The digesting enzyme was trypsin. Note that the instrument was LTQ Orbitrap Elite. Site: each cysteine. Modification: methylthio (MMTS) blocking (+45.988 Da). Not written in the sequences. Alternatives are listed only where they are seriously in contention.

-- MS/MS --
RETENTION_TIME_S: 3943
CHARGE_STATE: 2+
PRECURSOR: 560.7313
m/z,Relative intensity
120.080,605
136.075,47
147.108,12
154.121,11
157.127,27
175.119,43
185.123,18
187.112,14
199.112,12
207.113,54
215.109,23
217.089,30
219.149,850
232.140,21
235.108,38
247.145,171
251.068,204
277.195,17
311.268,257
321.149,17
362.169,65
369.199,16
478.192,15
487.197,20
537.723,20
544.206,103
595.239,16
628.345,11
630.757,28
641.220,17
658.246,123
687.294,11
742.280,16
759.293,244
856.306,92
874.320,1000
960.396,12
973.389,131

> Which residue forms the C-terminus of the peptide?
Arginine, symbol R.

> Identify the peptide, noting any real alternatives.
FVDTNGCYR
Certainty: 99%
Other possibilities: none found

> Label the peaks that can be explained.
874.32 → y7
219.15 → a2
120.08 → imm. F
759.29 → y6
247.15 → b2
973.39 → y8
658.25 → y5
544.21 → y4
856.31 → y7-H2O
362.17 → b3
136.08 → imm. Y
175.12 → y1
487.20 → y8^2
641.22 → y5-NH3
478.19 → y8-H2O^2

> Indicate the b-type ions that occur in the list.
b2 and b3.

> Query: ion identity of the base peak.
That's y7 at m/z 874.320, in other words the last 7 residues (DTNGCYR), charge 1+.

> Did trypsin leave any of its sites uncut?
It has none.